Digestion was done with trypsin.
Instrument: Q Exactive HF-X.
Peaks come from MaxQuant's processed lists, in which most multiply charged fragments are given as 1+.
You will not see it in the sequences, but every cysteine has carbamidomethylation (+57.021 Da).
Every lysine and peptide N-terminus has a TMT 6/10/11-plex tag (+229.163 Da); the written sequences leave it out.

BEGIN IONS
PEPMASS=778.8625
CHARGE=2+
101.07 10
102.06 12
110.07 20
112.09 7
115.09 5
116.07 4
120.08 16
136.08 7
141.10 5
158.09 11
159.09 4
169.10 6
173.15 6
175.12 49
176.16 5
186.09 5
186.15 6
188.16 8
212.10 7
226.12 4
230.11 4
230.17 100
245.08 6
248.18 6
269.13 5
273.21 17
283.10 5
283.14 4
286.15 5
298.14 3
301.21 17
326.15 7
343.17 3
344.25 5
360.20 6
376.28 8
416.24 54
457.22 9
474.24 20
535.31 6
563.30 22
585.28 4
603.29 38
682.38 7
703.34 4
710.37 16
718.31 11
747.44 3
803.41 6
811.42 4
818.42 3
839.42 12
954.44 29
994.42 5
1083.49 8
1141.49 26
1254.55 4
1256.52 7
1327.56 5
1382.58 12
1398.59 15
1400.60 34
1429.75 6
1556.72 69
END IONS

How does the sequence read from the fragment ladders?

The precursor appears at m/z 778.8625 with charge 2+; its neutral mass is 1555.710 Da.

Take water plus a proton (19.018) as the start and read the y series from the C-terminus:
y1 175.12: +156.10 = R
y3 360.20: +185.08 = a gap that fits A + N, or G + Q (order open)
y4 474.24: +114.04 = N
y5 603.29: +129.05 = E
y6 718.31: +115.02 = D
y8 994.42: +276.11 = a gap that fits E + F (order open)
y9 1141.49: +147.07 = F
y10 1256.52: +115.03 = D
Difference between MH+ and the last y ion: 300.20 = A with the terminal +229.16

Reading from the N-terminal end, the b series starts at a proton (1.007):
b1 301.21: +300.20 = A with the terminal +229.16
b2 416.24: +115.03 = D
b3 563.30: +147.06 = F
b4 710.37: +147.07 = F
b5 839.42: +129.05 = E
b6 954.44: +115.02 = D
b7 1083.49: +129.05 = E
b9 1254.55: +171.06 = a gap that fits G + N (order open)
Spacing between the final b ion and MH+ minus water: 284.16 = a gap that fits Q + R (order open)

From b 1254.55, y 360.20 and the neutral mass: 57.03 = G
From b 1254.55, y 175.12 and the neutral mass: 128.05 = Q

Peptide: ADFFEDENGQR | calculated mass: 1555.711 Da.

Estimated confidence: high
Ions assigned: whole tag 230.17; parent 1556.72; b2 416.24; y1 175.12; y5 603.29; b6 954.44; y9 1141.49; b3 563.30; y4 474.24; a1 273.21; b1 301.21; b4 710.37; imm F 120.08; imm E 102.06; b5 839.42; y6 718.31; y1-NH3 158.09; imm Q 101.07; y4-NH3 457.22; b7 1083.49; y10 1256.52; a4 682.38; imm R-NH3 112.09; y3 360.20; internal ED 245.08; a3 535.31; y2-NH3 286.15; internal GQ 186.09; y8 994.42; y5-H2O 585.28; b9 1254.55; a5 811.42; y3-NH3 343.17